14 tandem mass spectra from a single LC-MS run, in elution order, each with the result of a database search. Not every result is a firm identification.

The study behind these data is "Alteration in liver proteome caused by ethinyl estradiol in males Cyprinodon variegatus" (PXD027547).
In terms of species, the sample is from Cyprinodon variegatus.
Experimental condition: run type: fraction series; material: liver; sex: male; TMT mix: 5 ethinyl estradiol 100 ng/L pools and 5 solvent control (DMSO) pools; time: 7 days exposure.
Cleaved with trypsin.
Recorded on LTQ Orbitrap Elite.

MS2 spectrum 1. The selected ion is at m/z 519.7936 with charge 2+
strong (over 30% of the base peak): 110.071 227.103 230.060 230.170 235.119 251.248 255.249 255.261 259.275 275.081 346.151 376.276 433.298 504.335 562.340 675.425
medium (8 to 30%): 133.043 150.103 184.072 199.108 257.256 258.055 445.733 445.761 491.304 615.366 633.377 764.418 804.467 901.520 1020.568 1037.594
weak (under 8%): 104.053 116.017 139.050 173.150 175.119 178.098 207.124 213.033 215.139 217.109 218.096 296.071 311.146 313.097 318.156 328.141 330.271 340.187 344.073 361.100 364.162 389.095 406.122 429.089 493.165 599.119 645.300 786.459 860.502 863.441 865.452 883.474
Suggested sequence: HPELADK(+229.16)
Certainty: confident
Modifications: a TMT 6/10/11-plex tag on K7
Elemental formula: C43[13C]4H76N11[15N]O14
Calculated monoisotopic mass: 1037.5708 Da
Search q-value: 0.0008
Peak assignments: y1 376.276, y2 491.304, y3 562.340, y4 675.425, y5 804.467, y6 901.520, b2 235.119, b3 364.162, y5-H2O 786.459, b2-H2O 217.109, b3-H2O 346.151, b6-H2O 645.300, a2 207.124, PEL internal 340.187, H immonium 110.071, tag ion 230.170

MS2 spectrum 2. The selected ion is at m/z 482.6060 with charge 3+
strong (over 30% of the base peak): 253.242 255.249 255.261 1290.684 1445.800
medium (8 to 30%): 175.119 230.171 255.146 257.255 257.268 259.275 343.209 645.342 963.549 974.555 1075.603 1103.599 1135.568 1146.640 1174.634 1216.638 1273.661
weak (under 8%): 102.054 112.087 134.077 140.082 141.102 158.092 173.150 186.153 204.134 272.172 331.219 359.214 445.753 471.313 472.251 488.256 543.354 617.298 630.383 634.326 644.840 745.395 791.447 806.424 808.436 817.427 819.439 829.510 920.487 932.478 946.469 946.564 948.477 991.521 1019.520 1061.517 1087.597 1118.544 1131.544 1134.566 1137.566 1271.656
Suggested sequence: (+229.16)-EEEK(+229.16)EAPR
Certainty: confident
Modifications: a TMT 6/10/11-plex tag on the N-terminus and a TMT 6/10/11-plex tag on K4
Elemental formula: C56[13C]8H106N14[15N]2O21
Calculated monoisotopic mass: 1444.7928 Da
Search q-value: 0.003
Cleavage: one end was not made by the enzyme
Peak assignments: y1 175.119, y2 272.172, y3 343.209, y4 472.251, y5 829.510, y7 1087.597, b1 359.214, b2 488.256, b3 617.298, b4 974.555, b5 1103.599, b6 1174.634, y1-NH3 158.092, y2-NH3 255.146, a1 331.219, a4 946.564, a5 1075.603, a6 1146.640, p 1445.800, E immonium 102.054, R-NH3 immonium 112.087, tag ion 230.171

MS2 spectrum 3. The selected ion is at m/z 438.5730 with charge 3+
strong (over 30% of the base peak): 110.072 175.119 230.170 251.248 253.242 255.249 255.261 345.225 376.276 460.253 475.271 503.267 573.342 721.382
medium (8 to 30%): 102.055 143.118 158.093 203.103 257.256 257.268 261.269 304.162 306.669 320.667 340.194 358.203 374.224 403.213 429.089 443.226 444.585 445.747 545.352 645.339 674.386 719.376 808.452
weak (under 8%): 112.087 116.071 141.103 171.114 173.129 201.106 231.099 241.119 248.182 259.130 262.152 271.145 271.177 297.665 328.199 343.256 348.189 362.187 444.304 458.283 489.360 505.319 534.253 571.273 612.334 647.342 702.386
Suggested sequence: (+229.16)-GSEHTIN(+0.98)GIR
Certainty: confident
Modifications: a TMT 6/10/11-plex tag on the N-terminus and deamidation on N7
Elemental formula: C52[13C]4H93N16[15N]O19
Calculated monoisotopic mass: 1312.6938 Da
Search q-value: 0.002
Peak assignments: y1 175.119, y3 345.225, y4 460.253, y5 573.342, y6 674.386, b2 374.224, b3 503.267, b4++ 320.667, y1-NH3 158.093, y2-NH3 271.177, y3-NH3 328.199, y4-NH3 443.226, b5-H2O++ 362.187, a3 475.271, GI-CO internal 143.118, GI internal 171.114, E immonium 102.055, H immonium 110.072, R-NH3 immonium 112.087, tag ion 230.170

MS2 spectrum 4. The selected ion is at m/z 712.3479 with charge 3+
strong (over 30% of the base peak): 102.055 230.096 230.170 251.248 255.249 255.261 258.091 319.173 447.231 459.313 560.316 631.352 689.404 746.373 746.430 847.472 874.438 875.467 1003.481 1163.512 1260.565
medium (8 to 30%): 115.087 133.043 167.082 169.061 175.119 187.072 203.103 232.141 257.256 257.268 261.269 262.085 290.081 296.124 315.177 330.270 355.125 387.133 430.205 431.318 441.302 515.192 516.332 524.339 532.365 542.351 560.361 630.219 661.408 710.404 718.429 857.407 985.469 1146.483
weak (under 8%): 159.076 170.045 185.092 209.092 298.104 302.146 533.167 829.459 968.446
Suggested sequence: K(+229.16)TTEGEPC(+57.02)EQDALQSGR
Certainty: fairly confident
Modifications: a TMT 6/10/11-plex tag on K1 and carbamidomethylation on C8
Elemental formula: C83[13C]4H144N25[15N]O34S
Calculated monoisotopic mass: 2134.0164 Da
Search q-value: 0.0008
Peak assignments: y1 175.119, y2 232.141, y3 319.173, y4 447.231, y5 560.316, y6 631.352, y7 746.373, y8 874.438, y9 1003.481, y10 1163.512, y11 1260.565, b2 459.313, b3 560.361, b4 689.404, b5 746.430, b6 875.467, y3-NH3 302.146, y4-NH3 430.205, y8-NH3 857.407, y9-H2O 985.469, y10-NH3 1146.483, b2-H2O 441.302, b3-H2O 542.351, a1 330.270, a2 431.318, a3 532.365, a4 661.408, a5 718.429, a6 847.472, EG-CO internal 159.076, EG-H2O internal 169.061, TT-H2O internal 185.092, EG internal 187.072, TT internal 203.103, PC(+57.02)-CO internal 230.096, PC(+57.02) internal 258.091, C(+57.02)E-CO internal 262.085, C(+57.02)E internal 290.081, EPC(+57.02) internal 387.133, PC(+57.02)EQ internal 515.192, C(+57.02)EQD internal 533.167, PC(+57.02)EQD internal 630.219, E immonium 102.055, C(cam) immonium 133.043, tag ion 230.170

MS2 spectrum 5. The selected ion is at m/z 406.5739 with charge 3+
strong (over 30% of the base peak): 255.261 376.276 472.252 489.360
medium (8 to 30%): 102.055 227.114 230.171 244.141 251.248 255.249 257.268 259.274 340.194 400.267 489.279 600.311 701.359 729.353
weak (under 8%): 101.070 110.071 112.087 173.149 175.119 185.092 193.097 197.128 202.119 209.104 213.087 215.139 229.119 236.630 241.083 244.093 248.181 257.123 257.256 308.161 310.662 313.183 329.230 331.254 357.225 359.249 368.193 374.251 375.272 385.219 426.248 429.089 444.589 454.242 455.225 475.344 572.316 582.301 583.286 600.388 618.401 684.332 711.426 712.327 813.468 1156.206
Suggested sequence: SRLDQELK(+229.16)
Certainty: confident
Modifications: a TMT 6/10/11-plex tag on K8
Elemental formula: C49[13C]4H93N14[15N]O17
Calculated monoisotopic mass: 1216.6978 Da
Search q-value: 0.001
Peak assignments: y1 376.276, y2 489.360, y3 618.401, b2 244.141, b3 357.225, b4 472.252, b4++ 236.630, b5 600.311, b6 729.353, y1-NH3 359.249, y3-H2O 600.388, b2-NH3 227.114, b3-NH3 340.194, b4-H2O 454.242, b4-NH3 455.225, b5-H2O 582.301, b5-NH3 583.286, b6-NH3 712.327, a3 329.230, a5 572.316, a6 701.359, LD internal 229.119, DQ internal 244.093, RLD internal 385.219, Q immonium 101.070, E immonium 102.055, R-NH3 immonium 112.087, tag ion 230.171

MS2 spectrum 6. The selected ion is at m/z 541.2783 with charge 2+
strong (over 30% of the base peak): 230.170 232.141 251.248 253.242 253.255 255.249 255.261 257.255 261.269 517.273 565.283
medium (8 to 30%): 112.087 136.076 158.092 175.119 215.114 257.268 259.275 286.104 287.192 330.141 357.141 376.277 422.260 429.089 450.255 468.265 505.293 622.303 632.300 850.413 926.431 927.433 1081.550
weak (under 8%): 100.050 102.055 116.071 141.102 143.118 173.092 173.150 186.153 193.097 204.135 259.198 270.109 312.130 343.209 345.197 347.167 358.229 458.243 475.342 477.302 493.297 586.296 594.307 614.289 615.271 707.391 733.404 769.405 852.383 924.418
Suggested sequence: (+229.16)-GYN(+0.98)GIDGR
Certainty: confident
Modifications: a TMT 6/10/11-plex tag on the N-terminus and deamidation on N3
Elemental formula: C43[13C]4H73N12[15N]O16
Calculated monoisotopic mass: 1080.5403 Da
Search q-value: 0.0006
Peak assignments: y1 175.119, y2 232.141, y3 347.167, y5 517.273, y6 632.300, b1 287.192, b2 450.255, b3 565.283, b4 622.303, b6 850.413, y1-NH3 158.092, y2-NH3 215.114, y3-NH3 330.141, y6-H2O 614.289, y6-NH3 615.271, a1 259.198, a2 422.260, a4 594.307, p 1081.550, R-NH3 immonium 112.087, Y immonium 136.076, tag ion 230.170

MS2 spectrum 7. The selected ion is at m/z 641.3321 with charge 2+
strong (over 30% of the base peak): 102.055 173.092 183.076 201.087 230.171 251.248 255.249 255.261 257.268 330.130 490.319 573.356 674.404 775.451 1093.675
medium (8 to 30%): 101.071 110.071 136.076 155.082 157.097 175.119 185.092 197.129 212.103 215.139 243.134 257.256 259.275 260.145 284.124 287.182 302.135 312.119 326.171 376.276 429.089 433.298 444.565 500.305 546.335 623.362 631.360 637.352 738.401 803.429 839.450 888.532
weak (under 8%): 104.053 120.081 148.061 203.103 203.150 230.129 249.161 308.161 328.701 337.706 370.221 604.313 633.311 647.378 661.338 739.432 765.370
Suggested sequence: EAEITTM(+15.99)GGK(+229.16)
Certainty: confident
Modifications: oxidation on M7 and a TMT 6/10/11-plex tag on K10
Elemental formula: C50[13C]4H93N12[15N]O20S
Calculated monoisotopic mass: 1280.6485 Da
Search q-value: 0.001
Peak assignments: y1 376.276, y2 433.298, y3 490.319, y4 637.352, y5 738.401, y6 839.450, b2 201.087, b3 330.130, y4-CH4SO 573.356, y5-CH4SO 674.404, y6-CH4SO 775.451, y7-CH4SO 888.532, b2-H2O 183.076, b3-H2O 312.119, a1 102.055, a2 173.092, a3 302.135, M immonium 104.053, tag ion 230.171

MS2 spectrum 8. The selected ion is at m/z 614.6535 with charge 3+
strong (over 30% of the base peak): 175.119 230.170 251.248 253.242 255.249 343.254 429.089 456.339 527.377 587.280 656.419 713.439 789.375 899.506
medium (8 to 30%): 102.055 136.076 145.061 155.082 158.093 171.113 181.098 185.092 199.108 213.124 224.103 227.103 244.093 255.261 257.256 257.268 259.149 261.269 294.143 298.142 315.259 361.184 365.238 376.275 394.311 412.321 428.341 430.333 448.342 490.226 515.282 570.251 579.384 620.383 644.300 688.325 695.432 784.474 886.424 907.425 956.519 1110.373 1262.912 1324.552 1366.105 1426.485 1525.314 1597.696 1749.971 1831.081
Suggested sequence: (+229.16)-IIAEGAN(+0.98)GPTTPEADR
Certainty: fairly confident
Modifications: a TMT 6/10/11-plex tag on the N-terminus and deamidation on N7
Elemental formula: C75[13C]4H129N20[15N]O29
Calculated monoisotopic mass: 1840.9370 Da
Peak assignments: y1 175.119, y3 361.184, y3++ 181.098, y4 490.226, y5 587.280, y5++ 294.143, y6 688.325, y7 789.375, y8 886.424, b1 343.254, b2 456.339, b3 527.377, b4 656.419, b5 713.439, b6 784.474, b7 899.506, b8 956.519, y1-NH3 158.093, y5-NH3 570.251, b5-H2O 695.432, a1 315.259, a2 428.341, GP internal 155.082, PT-CO internal 171.113, PT internal 199.108, PE internal 227.103, GAN(+0.98) internal 244.093, PEA internal 298.142, E immonium 102.055, tag ion 230.170

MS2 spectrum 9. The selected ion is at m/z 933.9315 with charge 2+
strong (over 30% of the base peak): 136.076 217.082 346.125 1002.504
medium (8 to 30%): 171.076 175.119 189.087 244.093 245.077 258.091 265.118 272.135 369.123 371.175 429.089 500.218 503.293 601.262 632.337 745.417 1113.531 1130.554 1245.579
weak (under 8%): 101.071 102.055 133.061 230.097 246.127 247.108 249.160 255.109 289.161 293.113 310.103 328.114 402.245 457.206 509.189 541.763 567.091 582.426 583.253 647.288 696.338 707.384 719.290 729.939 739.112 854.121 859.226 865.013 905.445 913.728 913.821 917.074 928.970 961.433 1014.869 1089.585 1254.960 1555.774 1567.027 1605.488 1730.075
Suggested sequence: TDEYLDQPC(+57.02)IETINR
Certainty: confident
Modifications: carbamidomethylation on C9
Elemental formula: C78H123N21O30S
Calculated monoisotopic mass: 1865.8465 Da
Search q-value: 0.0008
Peak assignments: y1 175.119, y2 289.161, y3 402.245, y4 503.293, y5 632.337, y6 745.417, y7 905.445, y8 1002.504, y9 1130.554, y10 1245.579, b2 217.082, b3 346.125, b4 509.189, y2-NH3 272.135, y9-NH3 1113.531, b3-H2O 328.114, b6-H2O 719.290, a2 189.087, PC(+57.02)-CO internal 230.097, DQ internal 244.093, DE internal 245.077, PC(+57.02) internal 258.091, EY-CO internal 265.118, EY internal 293.113, PC(+57.02)I internal 371.175, PC(+57.02)IE internal 500.218, PC(+57.02)IET internal 601.262, Q immonium 101.071, E immonium 102.055, Y immonium 136.076

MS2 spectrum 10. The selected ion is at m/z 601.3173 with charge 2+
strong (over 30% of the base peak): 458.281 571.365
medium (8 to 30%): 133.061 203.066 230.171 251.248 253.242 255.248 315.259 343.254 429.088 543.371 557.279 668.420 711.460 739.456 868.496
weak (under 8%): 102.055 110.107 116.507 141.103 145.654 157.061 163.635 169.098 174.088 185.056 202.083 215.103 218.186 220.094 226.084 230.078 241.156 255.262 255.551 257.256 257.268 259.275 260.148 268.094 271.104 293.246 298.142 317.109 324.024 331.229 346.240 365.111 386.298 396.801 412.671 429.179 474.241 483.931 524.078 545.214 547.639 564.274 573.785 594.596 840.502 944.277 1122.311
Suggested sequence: (+229.16)-IDLPAENSN
Certainty: confident
Modifications: a TMT 6/10/11-plex tag on the N-terminus
Elemental formula: C48[13C]4H85N12[15N]O19
Calculated monoisotopic mass: 1200.6189 Da
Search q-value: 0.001
Cleavage: one end was not made by the enzyme
Peak assignments: y1 133.061, y2 220.094, b1 343.254, b2 458.281, b3 571.365, b4 668.420, b5 739.456, b6 868.496, y2-H2O 202.083, y2-NH3 203.066, y3-NH3 317.109, a1 315.259, a3 543.371, a5 711.460, a6 840.502, PA-CO internal 141.103, PA internal 169.098, PAE internal 298.142, E immonium 102.055, tag ion 230.171

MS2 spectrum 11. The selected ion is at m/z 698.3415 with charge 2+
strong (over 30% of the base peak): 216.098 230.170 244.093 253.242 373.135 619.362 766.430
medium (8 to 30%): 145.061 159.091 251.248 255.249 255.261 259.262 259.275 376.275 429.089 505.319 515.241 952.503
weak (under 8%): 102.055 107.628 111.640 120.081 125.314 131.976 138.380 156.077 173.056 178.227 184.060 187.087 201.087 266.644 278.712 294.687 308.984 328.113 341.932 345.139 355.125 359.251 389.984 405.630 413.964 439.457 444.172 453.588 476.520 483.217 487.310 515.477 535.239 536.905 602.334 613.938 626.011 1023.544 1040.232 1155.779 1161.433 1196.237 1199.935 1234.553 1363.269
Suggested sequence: DQEAWFNEK(+229.16)
Certainty: confident
Modifications: a TMT 6/10/11-plex tag on K9
Elemental formula: C60[13C]4H91N14[15N]O20
Calculated monoisotopic mass: 1394.6669 Da
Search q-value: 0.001
Peak assignments: y1 376.275, y2 505.319, y3 619.362, y4 766.430, y5 952.503, y6 1023.544, b2 244.093, b3 373.135, b4 444.172, y1-NH3 359.251, y2-H2O 487.310, y3-NH3 602.334, b3-H2O 355.125, a2 216.098, a3 345.139, EA internal 201.087, E immonium 102.055, F immonium 120.081, W immonium 159.091, tag ion 230.170

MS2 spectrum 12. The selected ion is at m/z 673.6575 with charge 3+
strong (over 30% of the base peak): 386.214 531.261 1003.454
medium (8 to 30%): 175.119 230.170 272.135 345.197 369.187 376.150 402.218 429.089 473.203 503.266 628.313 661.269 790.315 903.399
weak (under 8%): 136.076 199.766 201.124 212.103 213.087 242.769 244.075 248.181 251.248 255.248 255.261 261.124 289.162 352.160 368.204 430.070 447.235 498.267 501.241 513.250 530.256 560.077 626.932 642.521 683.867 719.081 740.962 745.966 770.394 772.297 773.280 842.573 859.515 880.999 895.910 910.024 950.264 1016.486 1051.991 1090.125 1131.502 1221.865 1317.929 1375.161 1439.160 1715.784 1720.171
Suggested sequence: (+229.16)-N(+0.98)GEPPYDLIEC(+57.02)DPNR
Certainty: fairly confident
Modifications: a TMT 6/10/11-plex tag on the N-terminus, deamidation on N1 and carbamidomethylation on C11
Elemental formula: C83[13C]4H132N21[15N]O31S
Calculated monoisotopic mass: 2017.9254 Da
Peak assignments: y1 175.119, y2 289.162, y3 386.214, y4 501.241, y5 661.269, y6 790.315, y7 903.399, y8 1016.486, y9 1131.502, b1 345.197, b2 402.218, b3 531.261, b4 628.313, b7 1003.454, y2-NH3 272.135, y3-H2O 368.204, y3-NH3 369.187, y6-H2O 772.297, b3-H2O 513.250, a3 503.266, PN internal 212.103, DP internal 213.087, PY internal 261.124, PYD internal 376.150, PPYD internal 473.203, Y immonium 136.076, tag ion 230.170

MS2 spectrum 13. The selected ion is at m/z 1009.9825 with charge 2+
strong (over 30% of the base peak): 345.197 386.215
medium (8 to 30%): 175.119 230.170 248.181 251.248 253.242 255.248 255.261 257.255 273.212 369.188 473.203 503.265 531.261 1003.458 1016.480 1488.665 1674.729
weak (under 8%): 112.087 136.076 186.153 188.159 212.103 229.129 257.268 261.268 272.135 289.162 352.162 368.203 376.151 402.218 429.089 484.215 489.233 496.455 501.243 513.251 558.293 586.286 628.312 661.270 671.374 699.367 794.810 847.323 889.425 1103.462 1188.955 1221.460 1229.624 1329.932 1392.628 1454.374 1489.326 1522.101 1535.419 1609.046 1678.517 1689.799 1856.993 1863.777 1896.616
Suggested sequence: (+229.16)-N(+0.98)GEPPYDLIEC(+57.02)DPNR
Certainty: fairly confident
Modifications: a TMT 6/10/11-plex tag on the N-terminus, deamidation on N1 and carbamidomethylation on C11
Elemental formula: C83[13C]4H132N21[15N]O31S
Calculated monoisotopic mass: 2017.9254 Da
Peak assignments: y1 175.119, y2 289.162, y3 386.215, y4 501.243, y5 661.270, y8 1016.480, y12 1488.665, y14 1674.729, b1 345.197, b2 402.218, b3 531.261, b4 628.312, b7 1003.458, b9 1229.624, y2-NH3 272.135, y3-H2O 368.203, y3-NH3 369.188, y4-NH3 484.215, b3-H2O 513.251, a3 503.265, PN internal 212.103, PYD internal 376.151, PPYD internal 473.203, PYDL internal 489.233, PPYDL internal 586.286, PPYDLI internal 699.367, R-NH3 immonium 112.087, Y immonium 136.076, tag ion 230.170

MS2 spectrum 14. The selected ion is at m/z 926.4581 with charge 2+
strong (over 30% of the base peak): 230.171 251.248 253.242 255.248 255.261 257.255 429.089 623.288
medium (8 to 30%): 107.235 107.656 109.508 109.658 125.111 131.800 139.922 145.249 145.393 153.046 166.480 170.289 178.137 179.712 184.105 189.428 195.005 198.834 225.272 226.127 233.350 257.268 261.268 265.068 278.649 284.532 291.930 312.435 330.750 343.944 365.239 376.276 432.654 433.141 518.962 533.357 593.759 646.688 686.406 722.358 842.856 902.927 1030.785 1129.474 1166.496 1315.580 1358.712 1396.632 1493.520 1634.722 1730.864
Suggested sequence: (+229.16)-YDDVEEAN(+0.98)YFK(+229.16)
Certainty: doubtful
Peak assignments: y1 376.276, y3 686.406, b3 623.288, b4 722.358, b8 1166.496, a1 365.239, tag ion 230.171